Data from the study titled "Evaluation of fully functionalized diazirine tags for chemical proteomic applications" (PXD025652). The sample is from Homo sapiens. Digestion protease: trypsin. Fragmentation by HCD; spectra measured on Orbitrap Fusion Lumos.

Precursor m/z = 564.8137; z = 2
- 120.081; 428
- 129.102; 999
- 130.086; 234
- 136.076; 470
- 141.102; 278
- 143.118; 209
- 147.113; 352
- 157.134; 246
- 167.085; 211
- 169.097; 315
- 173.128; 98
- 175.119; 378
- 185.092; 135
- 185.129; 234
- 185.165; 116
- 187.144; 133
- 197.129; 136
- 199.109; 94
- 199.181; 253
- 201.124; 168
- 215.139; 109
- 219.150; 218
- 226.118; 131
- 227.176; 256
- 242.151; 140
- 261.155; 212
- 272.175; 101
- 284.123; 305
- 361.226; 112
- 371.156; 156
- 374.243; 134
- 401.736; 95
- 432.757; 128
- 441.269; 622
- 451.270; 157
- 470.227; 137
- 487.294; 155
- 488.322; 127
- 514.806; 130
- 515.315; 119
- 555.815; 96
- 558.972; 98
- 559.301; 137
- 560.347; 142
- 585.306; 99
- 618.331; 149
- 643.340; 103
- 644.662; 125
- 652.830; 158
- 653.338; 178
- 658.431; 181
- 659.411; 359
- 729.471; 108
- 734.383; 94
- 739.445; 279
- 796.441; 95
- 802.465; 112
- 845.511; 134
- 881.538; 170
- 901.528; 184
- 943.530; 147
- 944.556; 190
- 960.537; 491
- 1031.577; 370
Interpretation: PADSVVSVLNK, probability 99%
Calculated mass: 1127.6186 Da
Bond coverage: 9 of 10
Protein: Solute carrier family 25 member 3 (SLC25A3, Q00325)
Residues: 283-293
Taxon: Homo sapiens
Termini: one end was not made by the enzyme
Ions assigned:
m/z 129.10: y1-H2O
m/z 960.54: y9
m/z 1031.58: y10
m/z 659.41: y6
m/z 147.11: y1
m/z 169.10: b2
m/z 284.12: b3
m/z 141.10: a2
m/z 130.09: y1-NH3
m/z 261.16: y2
m/z 371.16: b4
m/z 560.35: y5
m/z 470.23: b5
m/z 845.51: y8
m/z 374.24: y3
m/z 555.82: parent-H2O^2